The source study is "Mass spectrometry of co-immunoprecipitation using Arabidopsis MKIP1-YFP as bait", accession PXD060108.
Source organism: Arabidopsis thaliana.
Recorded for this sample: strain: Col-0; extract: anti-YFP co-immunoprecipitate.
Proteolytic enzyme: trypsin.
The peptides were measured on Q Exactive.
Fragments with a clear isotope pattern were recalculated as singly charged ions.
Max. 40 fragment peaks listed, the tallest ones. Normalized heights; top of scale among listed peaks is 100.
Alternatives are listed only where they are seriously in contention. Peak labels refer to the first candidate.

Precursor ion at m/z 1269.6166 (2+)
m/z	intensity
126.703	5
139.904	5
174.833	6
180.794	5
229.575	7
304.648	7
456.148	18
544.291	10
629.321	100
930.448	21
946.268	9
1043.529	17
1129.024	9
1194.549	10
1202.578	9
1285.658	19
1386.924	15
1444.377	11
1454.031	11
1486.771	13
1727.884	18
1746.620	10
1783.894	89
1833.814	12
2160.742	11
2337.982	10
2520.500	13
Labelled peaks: y5 (629.321); y8 (930.448); y9 (1043.529); y11 (1285.658); y17 (1783.894)
Ranked matches:
1. EFDSYLGPGSSLEILSDVPLEDR 60%
2. something unlisted 40%